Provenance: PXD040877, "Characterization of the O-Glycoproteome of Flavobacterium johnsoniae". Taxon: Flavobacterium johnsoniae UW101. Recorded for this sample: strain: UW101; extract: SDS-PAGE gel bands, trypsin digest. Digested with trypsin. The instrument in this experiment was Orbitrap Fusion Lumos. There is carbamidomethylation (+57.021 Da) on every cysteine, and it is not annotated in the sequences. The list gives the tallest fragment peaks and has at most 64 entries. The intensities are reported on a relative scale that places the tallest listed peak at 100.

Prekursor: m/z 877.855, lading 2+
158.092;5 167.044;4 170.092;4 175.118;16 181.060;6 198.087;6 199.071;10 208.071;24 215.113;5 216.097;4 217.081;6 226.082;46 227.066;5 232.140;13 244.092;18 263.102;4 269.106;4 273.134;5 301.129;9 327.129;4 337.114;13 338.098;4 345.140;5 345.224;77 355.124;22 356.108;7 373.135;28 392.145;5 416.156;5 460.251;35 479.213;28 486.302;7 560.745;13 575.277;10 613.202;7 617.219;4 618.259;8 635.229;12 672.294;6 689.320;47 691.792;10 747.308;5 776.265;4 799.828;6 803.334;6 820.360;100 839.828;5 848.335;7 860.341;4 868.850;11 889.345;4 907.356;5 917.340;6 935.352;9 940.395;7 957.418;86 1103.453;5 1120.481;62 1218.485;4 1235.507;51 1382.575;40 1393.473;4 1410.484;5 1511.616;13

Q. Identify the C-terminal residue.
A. R, arginine.

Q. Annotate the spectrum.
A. 175.118 is y1 +R; 232.140 is y2 +G; 345.224 is y3 +L; 460.251 is y4 +D; 575.277 is y5 +D; 689.320 is y6 +N; 820.360 is y7 +M; 957.418 is y8 +H; 479.213 is y8(2+); 1120.481 is y9 +Y; 560.745 is y9(2+); 1235.507 is y10 +D; 618.259 is y10(2+); 1382.575 is y11 +F; 691.792 is y11(2+); 1511.616 is y12 +E; 799.828 is y13(2+) +S; 244.092 is b2 +[Acetyl]-NS; 373.135 is b3 +E; 635.229 is b5 +FD; 935.352 is b7 +YH; 1410.484 is b11; 158.092 is y1-NH3; 215.113 is y2-NH3; 672.294 is y6-NH3; 803.334 is y7-NH3; 940.395 is y8-NH3; 1103.453 is y9-NH3; 1218.485 is y10-NH3; 747.308 is y12-H2O(2+); 226.082 is b2-H2O; 227.066 is b2-NH3; 355.124 is b3-H2O; 356.108 is b3-NH3; 617.219 is b5-H2O; 917.340 is b7-H2O; 1393.473 is b11-NH3; 216.097 is a2; 345.140 is a3; 907.356 is a7; 868.850 is p-H2O(2+); 199.071 is internal SE-H2O; 217.081 is internal SE; 263.102 is internal FD; 269.106 is internal HM; 273.134 is internal YH-CO; 301.129 is internal YH; 392.145 is internal EFD; 416.156 is internal DYH

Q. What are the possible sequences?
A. [Acetyl]-NSEFDYHMNDDLGR
P(correct): 90%

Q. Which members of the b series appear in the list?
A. b2, b3, b5, b7 and b11.

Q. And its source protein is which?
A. 4Fe-4S ferredoxin, iron-sulfur binding domain protein (Fjoh_1635, A5FJF2), residues 904 to 917.

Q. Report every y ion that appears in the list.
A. y1, y2, y3, y4, y5, y6, y7, y8, y9, y10, y11, y12 and y13.